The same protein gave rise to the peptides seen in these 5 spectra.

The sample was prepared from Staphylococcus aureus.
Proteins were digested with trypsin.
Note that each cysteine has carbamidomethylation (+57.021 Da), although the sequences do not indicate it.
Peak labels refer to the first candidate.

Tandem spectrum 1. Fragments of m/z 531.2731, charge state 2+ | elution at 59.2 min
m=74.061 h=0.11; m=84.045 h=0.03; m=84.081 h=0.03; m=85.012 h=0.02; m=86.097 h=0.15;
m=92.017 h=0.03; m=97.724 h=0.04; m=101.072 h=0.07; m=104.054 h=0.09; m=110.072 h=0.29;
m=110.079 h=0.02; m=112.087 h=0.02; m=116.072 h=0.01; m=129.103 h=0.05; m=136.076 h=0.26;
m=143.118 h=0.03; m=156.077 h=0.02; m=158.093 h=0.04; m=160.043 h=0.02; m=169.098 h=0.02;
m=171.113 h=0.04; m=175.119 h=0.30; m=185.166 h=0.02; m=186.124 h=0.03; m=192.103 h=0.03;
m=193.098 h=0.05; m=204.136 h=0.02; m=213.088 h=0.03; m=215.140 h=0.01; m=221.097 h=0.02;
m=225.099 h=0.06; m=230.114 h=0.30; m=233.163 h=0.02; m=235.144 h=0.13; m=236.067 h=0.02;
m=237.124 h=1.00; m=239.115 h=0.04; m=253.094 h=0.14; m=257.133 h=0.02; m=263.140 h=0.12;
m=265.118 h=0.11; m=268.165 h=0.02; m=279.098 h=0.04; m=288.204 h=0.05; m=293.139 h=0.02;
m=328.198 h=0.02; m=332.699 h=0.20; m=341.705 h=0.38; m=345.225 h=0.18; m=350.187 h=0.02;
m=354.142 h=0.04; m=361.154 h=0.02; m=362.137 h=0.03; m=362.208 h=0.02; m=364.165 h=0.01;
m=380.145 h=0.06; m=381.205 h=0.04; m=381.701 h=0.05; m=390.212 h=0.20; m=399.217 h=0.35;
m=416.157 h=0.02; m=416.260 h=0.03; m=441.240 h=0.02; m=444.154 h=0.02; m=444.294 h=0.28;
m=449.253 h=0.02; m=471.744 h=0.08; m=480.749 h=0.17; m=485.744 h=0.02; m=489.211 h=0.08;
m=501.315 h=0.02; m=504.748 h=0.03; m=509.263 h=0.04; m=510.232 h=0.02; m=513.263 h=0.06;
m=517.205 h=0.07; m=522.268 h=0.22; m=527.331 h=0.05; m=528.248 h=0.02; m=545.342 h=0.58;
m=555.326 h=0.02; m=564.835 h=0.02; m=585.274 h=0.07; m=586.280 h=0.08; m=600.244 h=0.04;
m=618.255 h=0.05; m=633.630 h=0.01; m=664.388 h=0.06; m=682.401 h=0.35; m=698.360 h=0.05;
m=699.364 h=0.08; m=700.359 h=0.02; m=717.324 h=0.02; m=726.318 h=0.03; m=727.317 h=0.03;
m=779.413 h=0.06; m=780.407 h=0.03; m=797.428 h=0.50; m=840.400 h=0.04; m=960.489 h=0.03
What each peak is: a1 at 74.06, imm(L/I) at 86.10, imm(H) at 110.07, imm(R-NH3) at 112.09, imm(Y) at 136.08, int. GI-CO at 143.12, y1-NH3 at 158.09, int. GI at 171.11, y1 at 175.12, int. DH-CO at 225.10, a2 at 237.12, int. HT at 239.12, int. DH at 253.09, b2 at 265.12, int. YD at 279.10, y2 at 288.20, y3-NH3 at 328.20, y6-H2O(2+) at 332.70, y6(2+) at 341.71, y3 at 345.23, int. DHT at 354.14, b3-H2O at 362.14, b3 at 380.15, y7-H2O(2+) at 390.21, y7(2+) at 399.22, int. YDH at 416.16, y4 at 444.29, y8-H2O(2+) at 471.74, y8(2+) at 480.75, a4 at 489.21, b4 at 517.21, parent-H2O(2+) at 522.27, y5-H2O at 527.33, y5 at 545.34, b5-H2O at 600.24, b5 at 618.26, y6-H2O at 664.39, y6 at 682.40, b6 at 717.32, y7-H2O at 779.41, y7-NH3 at 780.41, y7 at 797.43, y8 at 960.49
Interpretation: TYDHTVGIR
Confidence: secure

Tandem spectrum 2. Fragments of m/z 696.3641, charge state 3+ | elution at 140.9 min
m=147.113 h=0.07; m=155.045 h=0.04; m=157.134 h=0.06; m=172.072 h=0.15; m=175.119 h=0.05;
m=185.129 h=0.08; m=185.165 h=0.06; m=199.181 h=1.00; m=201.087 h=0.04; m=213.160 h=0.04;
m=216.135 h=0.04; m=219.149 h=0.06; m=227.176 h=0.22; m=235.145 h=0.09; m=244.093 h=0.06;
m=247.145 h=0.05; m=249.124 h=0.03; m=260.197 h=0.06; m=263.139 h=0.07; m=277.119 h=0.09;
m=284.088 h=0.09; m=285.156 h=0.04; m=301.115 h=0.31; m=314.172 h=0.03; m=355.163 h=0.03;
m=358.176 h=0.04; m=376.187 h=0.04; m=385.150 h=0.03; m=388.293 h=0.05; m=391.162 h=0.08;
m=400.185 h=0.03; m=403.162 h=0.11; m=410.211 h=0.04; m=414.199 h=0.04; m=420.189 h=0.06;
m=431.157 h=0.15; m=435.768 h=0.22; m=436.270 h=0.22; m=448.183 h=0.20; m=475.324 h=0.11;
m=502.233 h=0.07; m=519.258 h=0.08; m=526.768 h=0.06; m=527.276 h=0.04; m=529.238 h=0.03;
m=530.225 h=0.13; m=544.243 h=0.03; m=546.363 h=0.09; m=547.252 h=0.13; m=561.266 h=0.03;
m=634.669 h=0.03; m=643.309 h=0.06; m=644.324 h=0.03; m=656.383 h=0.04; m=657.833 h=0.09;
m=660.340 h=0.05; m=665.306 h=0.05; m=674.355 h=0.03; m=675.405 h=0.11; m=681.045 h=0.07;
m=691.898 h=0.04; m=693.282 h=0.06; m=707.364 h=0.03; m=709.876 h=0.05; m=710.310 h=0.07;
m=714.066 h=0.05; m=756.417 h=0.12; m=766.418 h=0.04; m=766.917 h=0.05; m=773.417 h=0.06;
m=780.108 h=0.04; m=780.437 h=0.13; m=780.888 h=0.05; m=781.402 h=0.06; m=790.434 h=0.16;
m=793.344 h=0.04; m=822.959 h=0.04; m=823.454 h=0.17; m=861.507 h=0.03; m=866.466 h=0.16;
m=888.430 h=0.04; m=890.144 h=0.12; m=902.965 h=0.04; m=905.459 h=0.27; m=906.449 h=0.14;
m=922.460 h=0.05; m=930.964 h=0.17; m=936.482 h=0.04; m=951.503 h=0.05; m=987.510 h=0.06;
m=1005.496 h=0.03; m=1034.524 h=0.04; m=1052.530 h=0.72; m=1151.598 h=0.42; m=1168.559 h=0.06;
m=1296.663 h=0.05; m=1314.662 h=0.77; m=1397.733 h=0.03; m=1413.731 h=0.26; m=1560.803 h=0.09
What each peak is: y1 at 147.11, int. GN at 172.07, a2 at 199.18, int. EA at 201.09, int. SK at 216.14, int. FV-CO at 219.15, b2 at 227.18, int. VY-CO at 235.15, int. NE at 244.09, int. FV at 247.15, int. EF-CO at 249.12, y2 at 260.20, int. VY at 263.14, int. EF at 277.12, int. IGN at 285.16, int. GNE at 301.12, int. EFV-H2O at 358.18, int. EFV at 376.19, y3 at 388.29, int. NEF at 391.16, int. FVY at 410.21, int. IGNE at 414.20, int. GNEF at 448.18, y4 at 475.32, y9(2+) at 526.77, y5 at 546.36, y11(2+) at 657.83, b6 at 674.36, y6 at 675.41, y12(2+) at 707.36, b7 at 773.42, y7 at 790.43, y8-NH3 at 888.43, y8 at 905.46, y16(2+) at 930.96, b8 at 936.48, y9-H2O at 1034.52, y9 at 1052.53, y10 at 1151.60, y11-H2O at 1296.66, y11 at 1314.66, y12 at 1413.73, y13 at 1560.80
Interpretation: IIGNEFVYVFDDEASKLK
Confidence: secure

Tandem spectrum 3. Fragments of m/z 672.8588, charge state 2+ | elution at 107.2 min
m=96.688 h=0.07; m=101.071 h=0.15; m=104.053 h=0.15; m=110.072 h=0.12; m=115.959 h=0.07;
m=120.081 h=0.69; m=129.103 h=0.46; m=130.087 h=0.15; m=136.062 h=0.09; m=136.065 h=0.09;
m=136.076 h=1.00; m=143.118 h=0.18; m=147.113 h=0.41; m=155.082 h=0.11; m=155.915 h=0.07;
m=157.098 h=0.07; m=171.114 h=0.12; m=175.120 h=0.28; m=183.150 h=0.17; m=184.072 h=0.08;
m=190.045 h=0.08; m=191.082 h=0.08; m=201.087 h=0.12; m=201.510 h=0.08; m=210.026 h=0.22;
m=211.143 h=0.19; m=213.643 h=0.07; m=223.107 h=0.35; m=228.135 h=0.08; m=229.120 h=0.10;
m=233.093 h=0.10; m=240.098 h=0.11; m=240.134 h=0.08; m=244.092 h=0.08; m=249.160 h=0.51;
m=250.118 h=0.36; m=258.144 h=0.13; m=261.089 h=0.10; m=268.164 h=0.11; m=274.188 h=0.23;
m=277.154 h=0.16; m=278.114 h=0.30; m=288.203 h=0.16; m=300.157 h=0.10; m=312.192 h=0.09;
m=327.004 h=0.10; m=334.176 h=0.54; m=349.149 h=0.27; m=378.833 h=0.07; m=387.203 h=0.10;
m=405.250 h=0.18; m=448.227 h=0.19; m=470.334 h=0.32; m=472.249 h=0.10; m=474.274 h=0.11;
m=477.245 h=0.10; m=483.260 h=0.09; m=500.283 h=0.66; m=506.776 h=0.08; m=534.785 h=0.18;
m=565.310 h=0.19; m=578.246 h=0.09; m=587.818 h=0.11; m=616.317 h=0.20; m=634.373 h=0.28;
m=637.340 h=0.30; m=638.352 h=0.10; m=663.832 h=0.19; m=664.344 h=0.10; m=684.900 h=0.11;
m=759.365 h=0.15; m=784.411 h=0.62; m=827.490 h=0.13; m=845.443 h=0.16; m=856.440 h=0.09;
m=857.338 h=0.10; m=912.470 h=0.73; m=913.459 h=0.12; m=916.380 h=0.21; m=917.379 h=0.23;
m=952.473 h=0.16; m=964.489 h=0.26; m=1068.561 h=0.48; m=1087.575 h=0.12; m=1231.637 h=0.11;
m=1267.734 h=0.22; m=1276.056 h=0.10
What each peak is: imm(Q) at 101.07, imm(H) at 110.07, imm(F) at 120.08, int. GV-CO at 129.10, imm(Y) at 136.08, int. GV at 157.10, y1 at 175.12, int. VQ at 228.14, int. EV at 229.12, a2 at 249.16, y2 at 274.19, b2 at 277.15, b3 at 334.18, y7-NH3(2+) at 448.23, y4-NH3 at 483.26, y4 at 500.28, y9(2+) at 534.79, y10(2+) at 616.32, y5 at 637.34, parent-NH3(2+) at 664.34, y6 at 784.41, y7 at 912.47, y9 at 1068.56
Interpretation: IYGVQFHPEVR
Confidence: secure

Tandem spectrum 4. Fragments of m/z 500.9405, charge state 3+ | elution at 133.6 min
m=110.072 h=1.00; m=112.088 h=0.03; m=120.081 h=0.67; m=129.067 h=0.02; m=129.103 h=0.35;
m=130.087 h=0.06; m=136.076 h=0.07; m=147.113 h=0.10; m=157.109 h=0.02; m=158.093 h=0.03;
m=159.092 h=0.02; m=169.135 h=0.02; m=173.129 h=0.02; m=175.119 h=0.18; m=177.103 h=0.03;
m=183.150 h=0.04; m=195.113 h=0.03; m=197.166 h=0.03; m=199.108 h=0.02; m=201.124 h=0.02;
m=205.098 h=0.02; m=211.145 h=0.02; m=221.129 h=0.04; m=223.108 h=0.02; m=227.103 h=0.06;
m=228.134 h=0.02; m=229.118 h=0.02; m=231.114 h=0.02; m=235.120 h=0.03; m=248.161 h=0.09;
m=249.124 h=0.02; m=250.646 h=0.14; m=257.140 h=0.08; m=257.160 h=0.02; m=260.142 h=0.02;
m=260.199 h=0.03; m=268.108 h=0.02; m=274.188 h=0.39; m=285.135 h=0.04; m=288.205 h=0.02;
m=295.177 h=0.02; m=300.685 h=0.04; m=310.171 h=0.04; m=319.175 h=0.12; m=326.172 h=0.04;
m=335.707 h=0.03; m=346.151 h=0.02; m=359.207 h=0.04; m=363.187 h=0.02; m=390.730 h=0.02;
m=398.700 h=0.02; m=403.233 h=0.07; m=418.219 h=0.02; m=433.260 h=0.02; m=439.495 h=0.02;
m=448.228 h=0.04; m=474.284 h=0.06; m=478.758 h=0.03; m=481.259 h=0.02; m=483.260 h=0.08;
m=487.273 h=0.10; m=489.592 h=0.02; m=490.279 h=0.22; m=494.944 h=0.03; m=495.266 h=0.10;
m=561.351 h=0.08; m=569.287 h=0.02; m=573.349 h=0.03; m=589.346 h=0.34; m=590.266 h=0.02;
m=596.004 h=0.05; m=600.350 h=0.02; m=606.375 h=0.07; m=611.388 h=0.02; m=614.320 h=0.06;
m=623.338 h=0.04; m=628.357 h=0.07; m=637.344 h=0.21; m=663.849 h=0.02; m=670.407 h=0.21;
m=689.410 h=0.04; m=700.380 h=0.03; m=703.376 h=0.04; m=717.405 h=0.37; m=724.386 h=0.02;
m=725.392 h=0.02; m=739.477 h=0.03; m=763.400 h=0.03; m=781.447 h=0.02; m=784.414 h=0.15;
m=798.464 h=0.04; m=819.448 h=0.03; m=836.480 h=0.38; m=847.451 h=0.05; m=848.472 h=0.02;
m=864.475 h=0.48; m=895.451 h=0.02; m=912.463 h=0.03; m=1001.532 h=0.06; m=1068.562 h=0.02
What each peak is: imm(H) at 110.07, imm(R-NH3) at 112.09, imm(F) at 120.08, imm(Y) at 136.08, y1-H2O at 157.11, y1-NH3 at 158.09, y1 at 175.12, int. PE-CO at 199.11, int. EV-CO at 201.12, int. PE at 227.10, int. VQ at 228.13, int. EV at 229.12, int. HP at 235.12, y4(2+) at 250.65, int. FH-CO at 257.14, y2-NH3 at 257.16, y2 at 274.19, int. FH at 285.14, b5(2+) at 295.18, y5-H2O(2+) at 310.17, y5(2+) at 319.18, int. PEV at 326.17, b6(2+) at 359.21, y3 at 403.23, b3 at 433.26, y7-NH3(2+) at 448.23, y4-NH3 at 483.26, b4 at 490.28, parent-H2O(3+) at 494.94, parent-NH3(3+) at 495.27, a5 at 561.35, b5 at 589.35, b10(2+) at 614.32, y5 at 637.34, b11(2+) at 663.85, a6 at 689.41, b6-NH3 at 700.38, b6 at 717.41, y6 at 784.41, a7 at 836.48, b7-NH3 at 847.45, b7 at 864.48, y7-NH3 at 895.45, y7 at 912.46, b8 at 1001.53, y9 at 1068.56
Interpretation: RIYGVQFHPEVR
Confidence: secure

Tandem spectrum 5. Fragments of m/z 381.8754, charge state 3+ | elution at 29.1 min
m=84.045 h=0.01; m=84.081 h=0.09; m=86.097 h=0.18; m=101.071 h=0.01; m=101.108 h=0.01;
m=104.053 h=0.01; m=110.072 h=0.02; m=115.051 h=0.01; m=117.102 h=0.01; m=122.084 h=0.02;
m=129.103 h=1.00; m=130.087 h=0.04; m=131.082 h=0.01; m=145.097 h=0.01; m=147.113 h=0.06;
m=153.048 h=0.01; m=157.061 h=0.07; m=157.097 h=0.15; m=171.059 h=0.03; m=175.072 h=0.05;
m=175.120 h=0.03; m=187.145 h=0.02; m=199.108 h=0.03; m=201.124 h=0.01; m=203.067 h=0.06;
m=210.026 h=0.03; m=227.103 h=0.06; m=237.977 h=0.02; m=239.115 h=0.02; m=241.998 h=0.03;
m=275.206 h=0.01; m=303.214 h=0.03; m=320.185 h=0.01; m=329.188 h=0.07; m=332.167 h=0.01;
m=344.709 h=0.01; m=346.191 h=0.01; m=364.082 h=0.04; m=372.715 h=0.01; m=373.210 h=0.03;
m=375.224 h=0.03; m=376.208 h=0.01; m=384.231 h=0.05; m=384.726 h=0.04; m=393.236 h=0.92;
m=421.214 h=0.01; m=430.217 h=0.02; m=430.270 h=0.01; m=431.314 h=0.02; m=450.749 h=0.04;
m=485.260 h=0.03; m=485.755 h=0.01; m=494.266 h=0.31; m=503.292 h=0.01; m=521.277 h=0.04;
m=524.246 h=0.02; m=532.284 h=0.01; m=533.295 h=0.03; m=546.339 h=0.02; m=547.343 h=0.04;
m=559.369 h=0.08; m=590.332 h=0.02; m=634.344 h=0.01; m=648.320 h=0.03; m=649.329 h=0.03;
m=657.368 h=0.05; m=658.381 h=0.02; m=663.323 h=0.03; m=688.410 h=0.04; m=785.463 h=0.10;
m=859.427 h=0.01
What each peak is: imm(E-H2O) at 84.05, imm(K-NH3) at 84.08, imm(Q) at 101.07, imm(K) at 101.11, a2 at 129.10, y1-NH3 at 130.09, y1 at 147.11, b2 at 157.10, int. SD-CO at 175.07, int. PE-CO at 199.11, int. SD at 203.07, int. PE at 227.10, y2 at 303.21, y5(2+) at 344.71, y6-H2O(2+) at 384.23, y6-NH3(2+) at 384.73, y6(2+) at 393.24, y3 at 431.31, y7(2+) at 450.75, y8-H2O(2+) at 485.26, y8-NH3(2+) at 485.76, y8(2+) at 494.27, y4 at 559.37, y5 at 688.41, y6 at 785.46
Interpretation: GVSDPEQKRK
Confidence: secure

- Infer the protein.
  GMP synthase [glutamine-hydrolyzing] (guaA, P64296).

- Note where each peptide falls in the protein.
  RIYGVQFHPEVR (165-176), IYGVQFHPEVR (166-176), GVSDPEQKRK (291-300), IIGNEFVYVFDDEASKLK (301-318), TYDHTVGIR (453-461).

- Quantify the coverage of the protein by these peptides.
  Coverage by residue: 49 of 513 (10%).